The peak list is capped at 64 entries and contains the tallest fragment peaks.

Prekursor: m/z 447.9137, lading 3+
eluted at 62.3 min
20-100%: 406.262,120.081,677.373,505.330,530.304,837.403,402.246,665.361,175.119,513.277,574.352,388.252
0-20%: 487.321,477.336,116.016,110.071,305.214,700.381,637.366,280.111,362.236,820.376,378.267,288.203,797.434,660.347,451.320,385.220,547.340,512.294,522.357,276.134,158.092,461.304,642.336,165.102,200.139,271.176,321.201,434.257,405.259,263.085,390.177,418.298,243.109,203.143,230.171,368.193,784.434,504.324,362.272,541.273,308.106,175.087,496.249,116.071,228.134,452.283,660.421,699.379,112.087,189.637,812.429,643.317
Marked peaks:
m/z 112.09: imm(R-NH3)
m/z 120.08: imm(F)
m/z 158.09: y1-NH3
m/z 175.12: y1
m/z 200.14: int NL-CO
m/z 228.13: int NL
m/z 243.11: int QN
m/z 271.18: y2-NH3
m/z 276.13: int FQ
m/z 280.11: int C(+57.02)F-CO
m/z 288.20: y2
m/z 305.21: whole tag
m/z 308.11: int C(+57.02)F
m/z 378.27: a1
m/z 385.22: y3-NH3
m/z 390.18: int FQN
m/z 402.25: y3
m/z 406.26: b1
m/z 477.34: a2
m/z 487.32: b2-H2O
m/z 505.33: b2
m/z 512.29: y4-H2O
m/z 513.28: y4-NH3
m/z 530.30: y4
m/z 637.37: a3
m/z 660.35: y5-NH3
m/z 665.36: b3
m/z 677.37: y5
m/z 784.43: a4
m/z 812.43: b4
m/z 820.38: y6-NH3
m/z 837.40: y6
Rank 1: (+304.21)-TVC(+57.02)FQNLR, confident, 99%
Formula: C52[13C]7H97N15[15N]2O16S
Mass error: -0.2 ppm
Share of listed intensity explained: 78%
Bond coverage: 7 of 7
Order taken from the database: none

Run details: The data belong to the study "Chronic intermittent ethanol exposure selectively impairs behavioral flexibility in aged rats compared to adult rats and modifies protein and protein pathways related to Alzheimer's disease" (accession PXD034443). The sample was taken from Rattus norvegicus. The sample: material: hippocampus; time: young adult (8 weeks old at start); tmt mix: ethanol gavage and water gavage rats; fraction: 8. Digested with trypsin. The mass spectrometer was Q Exactive HF.